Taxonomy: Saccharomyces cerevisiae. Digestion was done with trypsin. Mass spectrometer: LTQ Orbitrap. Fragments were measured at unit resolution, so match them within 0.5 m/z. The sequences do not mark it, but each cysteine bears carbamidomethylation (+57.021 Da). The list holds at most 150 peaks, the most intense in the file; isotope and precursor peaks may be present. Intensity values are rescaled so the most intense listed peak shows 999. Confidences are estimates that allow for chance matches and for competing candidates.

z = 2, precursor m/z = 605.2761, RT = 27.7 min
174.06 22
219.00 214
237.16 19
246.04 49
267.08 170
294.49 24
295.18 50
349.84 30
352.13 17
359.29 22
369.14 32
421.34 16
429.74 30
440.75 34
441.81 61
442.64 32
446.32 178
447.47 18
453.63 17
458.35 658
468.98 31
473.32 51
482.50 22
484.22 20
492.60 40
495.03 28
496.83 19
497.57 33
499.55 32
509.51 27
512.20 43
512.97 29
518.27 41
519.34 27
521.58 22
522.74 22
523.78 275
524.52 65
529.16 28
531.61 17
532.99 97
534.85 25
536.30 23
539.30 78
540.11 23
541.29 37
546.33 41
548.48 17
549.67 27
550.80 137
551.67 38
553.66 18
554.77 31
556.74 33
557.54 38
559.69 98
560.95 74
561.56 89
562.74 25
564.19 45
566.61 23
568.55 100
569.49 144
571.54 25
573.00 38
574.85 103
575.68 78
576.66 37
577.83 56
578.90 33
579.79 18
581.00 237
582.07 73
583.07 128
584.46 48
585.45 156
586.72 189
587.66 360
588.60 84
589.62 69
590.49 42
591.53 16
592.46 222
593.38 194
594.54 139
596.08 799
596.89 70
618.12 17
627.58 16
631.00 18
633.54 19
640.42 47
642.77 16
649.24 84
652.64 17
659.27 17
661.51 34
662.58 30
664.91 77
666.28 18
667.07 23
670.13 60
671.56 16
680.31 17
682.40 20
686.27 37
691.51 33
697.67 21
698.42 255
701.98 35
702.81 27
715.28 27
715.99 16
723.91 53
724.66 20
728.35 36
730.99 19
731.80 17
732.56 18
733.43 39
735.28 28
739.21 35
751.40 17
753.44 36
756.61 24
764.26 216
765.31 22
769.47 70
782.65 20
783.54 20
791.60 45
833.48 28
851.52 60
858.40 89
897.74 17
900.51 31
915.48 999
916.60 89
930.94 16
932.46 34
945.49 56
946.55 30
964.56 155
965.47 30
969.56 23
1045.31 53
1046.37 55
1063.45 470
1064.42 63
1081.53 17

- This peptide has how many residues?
  The peptide is 10 residues long.

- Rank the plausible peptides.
  * YMGCHDSIVK (99%)

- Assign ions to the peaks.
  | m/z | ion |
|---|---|
| 915.48 | y8 |
| 596.08 | prec-H2O^2+ |
| 458.35 | y8^2+ |
| 1063.45 | b9 |
| 523.78 | y9^2+ |
| 698.42 | y6 |
| 764.26 | b6 |
| 446.32 | y4 |
| 267.08 | a2 |
| 858.40 | y7 |
| 916.60 | y8 13C |
| 649.24 | b5 |
| 1064.42 | b9 13C |
| 295.18 | b2 |
| 512.20 | b4 |
| 765.31 | b6 13C |
| 359.29 | y3 |
| 484.22 | a4 |
| 447.47 | y4 13C |

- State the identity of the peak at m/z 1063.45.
  Peak m/z 1063.45 -> b9: the first 9 residues (YMGCHDSIV), charge 1+.

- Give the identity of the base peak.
  What appears at m/z 915.48 is y8, namely the last 8 residues (GCHDSIVK), charge 1+.

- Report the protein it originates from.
  Midasin (MDN1, Q12019), residues 331 to 340.